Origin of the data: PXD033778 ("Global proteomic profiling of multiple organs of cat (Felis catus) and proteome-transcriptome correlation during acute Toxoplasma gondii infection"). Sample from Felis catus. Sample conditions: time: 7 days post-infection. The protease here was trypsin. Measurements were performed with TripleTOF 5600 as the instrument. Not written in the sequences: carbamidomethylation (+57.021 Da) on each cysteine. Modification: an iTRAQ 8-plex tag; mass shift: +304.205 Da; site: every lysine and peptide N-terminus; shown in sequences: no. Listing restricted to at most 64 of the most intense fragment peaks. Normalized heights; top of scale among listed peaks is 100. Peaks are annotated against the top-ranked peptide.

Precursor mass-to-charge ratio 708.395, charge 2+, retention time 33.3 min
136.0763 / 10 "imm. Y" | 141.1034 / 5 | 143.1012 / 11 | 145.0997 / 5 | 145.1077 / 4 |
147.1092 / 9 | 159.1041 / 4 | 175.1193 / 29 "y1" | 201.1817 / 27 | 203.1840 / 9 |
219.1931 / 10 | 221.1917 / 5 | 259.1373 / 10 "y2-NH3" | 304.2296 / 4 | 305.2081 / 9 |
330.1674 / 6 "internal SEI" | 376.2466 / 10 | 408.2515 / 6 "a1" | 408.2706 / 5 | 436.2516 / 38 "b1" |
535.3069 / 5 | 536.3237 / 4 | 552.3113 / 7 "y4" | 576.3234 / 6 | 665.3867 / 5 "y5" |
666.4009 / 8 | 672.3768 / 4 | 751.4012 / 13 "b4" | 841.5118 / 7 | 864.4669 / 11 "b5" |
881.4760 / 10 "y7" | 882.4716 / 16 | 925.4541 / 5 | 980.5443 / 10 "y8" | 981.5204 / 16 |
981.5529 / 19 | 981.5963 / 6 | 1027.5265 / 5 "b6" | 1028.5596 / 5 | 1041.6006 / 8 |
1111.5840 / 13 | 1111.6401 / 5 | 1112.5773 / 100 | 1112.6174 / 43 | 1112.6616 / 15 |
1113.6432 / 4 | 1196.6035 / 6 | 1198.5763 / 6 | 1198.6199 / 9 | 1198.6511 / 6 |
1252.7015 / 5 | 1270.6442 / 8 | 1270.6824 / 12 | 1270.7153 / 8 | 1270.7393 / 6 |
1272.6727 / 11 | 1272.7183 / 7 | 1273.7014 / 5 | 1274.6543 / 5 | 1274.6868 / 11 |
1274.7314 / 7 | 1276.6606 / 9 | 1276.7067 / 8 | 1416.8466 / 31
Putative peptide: MVSEIYLTR
Reliability: 99%
Other candidates: nothing close
Modified residues: only the fixed ones
Elemental formula: C56[13C]7H106N15[15N]O18S
Calculated mass: 1414.7797 Da
Share of listed intensity explained: 22%
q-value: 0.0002
Neutral mass: 1414.775 Da
Order taken from the database: S3-E4, L7-T8